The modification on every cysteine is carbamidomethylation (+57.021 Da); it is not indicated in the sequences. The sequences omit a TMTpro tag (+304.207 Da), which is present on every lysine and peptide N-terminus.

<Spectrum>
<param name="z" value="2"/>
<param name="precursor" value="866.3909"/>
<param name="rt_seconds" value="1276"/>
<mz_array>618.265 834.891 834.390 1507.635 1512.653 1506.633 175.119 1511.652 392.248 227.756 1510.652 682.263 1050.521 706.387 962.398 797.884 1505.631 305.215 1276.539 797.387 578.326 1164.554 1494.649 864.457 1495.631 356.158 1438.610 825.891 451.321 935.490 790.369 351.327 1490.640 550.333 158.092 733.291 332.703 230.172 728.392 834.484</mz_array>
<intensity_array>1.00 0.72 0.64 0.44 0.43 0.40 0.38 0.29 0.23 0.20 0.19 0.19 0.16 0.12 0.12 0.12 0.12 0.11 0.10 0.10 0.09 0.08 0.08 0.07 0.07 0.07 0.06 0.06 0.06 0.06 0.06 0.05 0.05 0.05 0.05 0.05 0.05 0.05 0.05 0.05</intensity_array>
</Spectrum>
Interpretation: SWQGTADGGM(ox)MDR
Est. probability: 55%
Could also be: SWQGTADGGMM(ox)DR, probability 45%
Too few site-determining ions to place the modification firmly.
Fragment annotation (best match): y1 175.119, y6 682.263, b1 392.248, b2 578.326, b3 706.387, b5 864.457, b6 935.490, b7 1050.521, b9 1164.554, y1-NH3 158.092, y6-CH4SO 618.265, y7-CH4SO 733.291, y10-CH4SO 962.398, y12-CH4SO 1276.539, a2 550.333, precursor-CH4SO(2+) 834.390, tag ion 305.215, precursor-CH4SO(2+)+i 834.891

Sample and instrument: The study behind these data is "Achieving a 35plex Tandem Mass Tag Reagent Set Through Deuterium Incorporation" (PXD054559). The sample comes from Homo sapiens. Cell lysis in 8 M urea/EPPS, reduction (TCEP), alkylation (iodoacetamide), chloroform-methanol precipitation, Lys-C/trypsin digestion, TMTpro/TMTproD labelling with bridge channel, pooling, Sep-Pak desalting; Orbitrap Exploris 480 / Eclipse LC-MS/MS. Sample conditions: material: cells. The digestion used trypsin. Fragment ions were generated by HCD.